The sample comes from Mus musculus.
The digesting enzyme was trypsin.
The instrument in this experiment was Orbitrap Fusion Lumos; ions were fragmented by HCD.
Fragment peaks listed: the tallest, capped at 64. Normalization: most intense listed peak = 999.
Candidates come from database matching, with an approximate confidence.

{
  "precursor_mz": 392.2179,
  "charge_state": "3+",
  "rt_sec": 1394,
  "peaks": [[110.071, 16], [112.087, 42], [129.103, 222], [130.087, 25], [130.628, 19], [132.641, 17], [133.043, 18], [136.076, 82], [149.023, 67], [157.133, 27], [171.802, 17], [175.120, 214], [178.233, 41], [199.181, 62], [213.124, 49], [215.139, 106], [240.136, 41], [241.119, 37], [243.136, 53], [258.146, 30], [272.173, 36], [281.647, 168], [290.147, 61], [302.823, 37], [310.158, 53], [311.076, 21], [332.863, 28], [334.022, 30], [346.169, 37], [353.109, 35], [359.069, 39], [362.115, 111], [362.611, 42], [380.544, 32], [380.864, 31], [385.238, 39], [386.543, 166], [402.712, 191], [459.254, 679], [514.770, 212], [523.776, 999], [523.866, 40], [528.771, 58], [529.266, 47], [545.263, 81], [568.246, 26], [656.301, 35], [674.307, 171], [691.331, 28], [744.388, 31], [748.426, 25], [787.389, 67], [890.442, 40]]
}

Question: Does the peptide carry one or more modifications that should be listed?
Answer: Yes. To report: carbamidomethylation on C6.

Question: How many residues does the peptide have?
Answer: Number of residues: 9.

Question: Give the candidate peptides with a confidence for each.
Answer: KELIEC(cam)ARR
Confidence: 0.99

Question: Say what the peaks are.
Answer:
* 112.087 = imm R-17
* 133.043 = imm C(cam)
* 175.120 = y1
* 215.139 = internal EL-28
* 240.136 = b2-18
* 241.119 = b2-17
* 243.136 = internal EL
* 258.146 = b2
* 281.647 = y4^2+
* 346.169 = y5^2+
* 386.543 = precursor-17^3+
* 402.712 = y6^2+
* 459.254 = y7^2+
* 514.770 = y8-18^2+
* 523.776 = y8^2+
* 545.263 = y4-17
* 674.307 = y5-17
* 691.331 = y5
* 787.389 = y6-17

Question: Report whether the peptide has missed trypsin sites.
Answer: n = 2; after K1 and R8.

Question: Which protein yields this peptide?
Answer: Talin-1 (Tln1, P26039), residues 1948 to 1956.

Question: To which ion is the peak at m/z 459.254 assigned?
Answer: The peak at m/z 459.254 is the ion y7^2+, which here means the last 7 residues (LIECARR), charge 2+.

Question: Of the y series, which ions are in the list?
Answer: y1, y4, y5, y6, y7 and y8.